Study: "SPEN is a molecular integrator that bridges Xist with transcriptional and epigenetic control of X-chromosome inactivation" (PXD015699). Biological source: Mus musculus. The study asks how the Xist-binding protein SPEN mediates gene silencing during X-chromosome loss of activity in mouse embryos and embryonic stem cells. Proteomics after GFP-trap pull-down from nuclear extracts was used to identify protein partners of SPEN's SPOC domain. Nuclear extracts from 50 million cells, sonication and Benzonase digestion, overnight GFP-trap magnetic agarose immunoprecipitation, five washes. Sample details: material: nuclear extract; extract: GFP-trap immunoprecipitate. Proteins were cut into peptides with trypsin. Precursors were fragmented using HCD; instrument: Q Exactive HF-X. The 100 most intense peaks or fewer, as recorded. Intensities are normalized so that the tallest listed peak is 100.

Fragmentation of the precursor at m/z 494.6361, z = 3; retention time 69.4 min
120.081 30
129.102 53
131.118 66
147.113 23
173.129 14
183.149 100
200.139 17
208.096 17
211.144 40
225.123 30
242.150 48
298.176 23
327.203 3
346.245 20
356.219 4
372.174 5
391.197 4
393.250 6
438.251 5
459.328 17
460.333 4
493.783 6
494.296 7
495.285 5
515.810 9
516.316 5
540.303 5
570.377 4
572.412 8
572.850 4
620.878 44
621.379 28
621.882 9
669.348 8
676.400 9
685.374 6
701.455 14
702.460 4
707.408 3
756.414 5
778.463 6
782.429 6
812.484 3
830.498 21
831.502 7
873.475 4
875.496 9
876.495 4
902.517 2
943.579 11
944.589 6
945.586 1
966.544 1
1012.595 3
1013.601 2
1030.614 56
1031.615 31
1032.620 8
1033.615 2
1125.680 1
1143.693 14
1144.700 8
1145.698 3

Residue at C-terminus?
K, that is, lysine.

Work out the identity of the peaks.
147.113 y1 +K, 346.245 y3 +AK, 459.328 y4 +L, 572.412 y5 +L, 701.455 y6 +E, 830.498 y7 +E, 943.579 y8 +L, 1030.614 y9 +S, 515.810 y9(2+), 1143.693 y10 +L, 620.878 y11(2+) +P, 242.150 b2 +IQ, 129.102 y1-H2O, 812.484 y7-H2O, 1012.595 y9-H2O, 1125.680 y10-H2O, 676.400 y12-NH3(2+), 225.123 b2-NH3, 183.149 internal PL-CO, 200.139 internal AK, 211.144 internal PL, 298.176 internal PLS, 356.219 internal ELL, 372.174 internal LEE, 540.303 internal PLSLE, 669.348 internal PLSLEE, 460.333 y4 M+1, 516.316 y9(2+) M+1, 621.379 y11(2+) M+1, 621.882 y11(2+) M+2, 702.460 y6 M+1, 831.502 y7 M+1, 944.589 y8 M+1, 945.586 y8 M+2, 1013.601 y9-H2O M+1, 1031.615 y9 M+1, 1032.620 y9 M+2, 1033.615 y9 M+3, 1144.700 y10 M+1, 1145.698 y10 M+2

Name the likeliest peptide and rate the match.
IQPLSLEELLAKK
Reliability: 99%

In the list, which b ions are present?
b2.

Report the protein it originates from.
Probable ATP-dependent RNA helicase DDX23 (Ddx23, D3Z0M9), residues 138 to 150.

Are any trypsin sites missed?
1, on the C-terminal side of K12.

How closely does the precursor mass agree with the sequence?
Expected m/z 494.6361; deviation 0.0 ppm.